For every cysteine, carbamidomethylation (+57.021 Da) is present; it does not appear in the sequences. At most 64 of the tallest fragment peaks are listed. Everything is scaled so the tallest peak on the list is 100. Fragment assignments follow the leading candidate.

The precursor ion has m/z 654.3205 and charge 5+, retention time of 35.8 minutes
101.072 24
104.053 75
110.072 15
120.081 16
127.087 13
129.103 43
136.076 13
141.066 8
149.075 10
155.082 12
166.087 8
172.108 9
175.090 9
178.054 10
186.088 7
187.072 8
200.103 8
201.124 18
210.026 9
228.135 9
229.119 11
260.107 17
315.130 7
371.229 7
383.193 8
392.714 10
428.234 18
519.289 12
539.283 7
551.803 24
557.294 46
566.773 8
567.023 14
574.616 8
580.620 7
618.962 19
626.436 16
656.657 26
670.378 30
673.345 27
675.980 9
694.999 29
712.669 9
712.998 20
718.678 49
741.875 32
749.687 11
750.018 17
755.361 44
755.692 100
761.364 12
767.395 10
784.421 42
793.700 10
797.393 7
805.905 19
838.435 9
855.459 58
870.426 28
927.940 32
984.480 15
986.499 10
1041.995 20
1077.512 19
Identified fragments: 519.289 is y(4); 551.803 is y(9)^2+; 673.345 is y(11)^2+; 741.875 is y(12)^2+; 805.905 is y(13)^2+; 870.426 is y(14)^2+; 580.620 is y(14)^3+; 927.940 is y(15)^2+; 618.962 is y(15)^3+; 984.480 is y(16)^2+; 656.657 is y(16)^3+; 1041.995 is y(17)^2+; 694.999 is y(17)^3+; 1077.512 is y(18)^2+; 718.678 is y(18)^3+; 761.364 is y(19)^3+; 371.229 is b(3); 557.294 is b(5); 670.378 is b(6); 784.421 is b(7); 392.714 is b(7)^2+; 855.459 is b(8); 428.234 is b(8)^2+; 986.499 is b(9); 755.692 is b(20)^3+; 129.103 is y(1)-H2O; 797.393 is y(13)-NH3^2+; 539.283 is b(5)-H2O; 767.395 is b(7)-NH3; 838.435 is b(8)-NH3; 172.108 is int. QA-CO; 186.088 is int. NA; 187.072 is int. AD; 200.103 is int. QA; 201.124 is int. DI-CO; 228.135 is int. IN; 229.119 is int. DI; 260.107 is int. MQ; 315.130 is int. QAD; 101.072 is imm Q; 104.053 is imm M; 110.072 is imm H
Top candidate: KLEADINAMQADLDEQHNEVRQAEERSK (prob. 99%)
Modified residues: none
Chemical formula: C133H219N43O51S
Precursor mass error: +2.3 ppm
Bond coverage: 17 of 27
Measured neutral mass: 3266.566 Da
Order not fixed by the main ion series: K1-E3, A4-D5, N18-E19, R21-E24, E25-K28

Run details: Sample origin: Macrostomum lignano. Recorded for this sample: strain: DV1; material: tail tissue; extract: deglycosylated. Cleavage enzyme: Lys-N. Acquisition details: instrument Q Exactive, fragmentation HCD.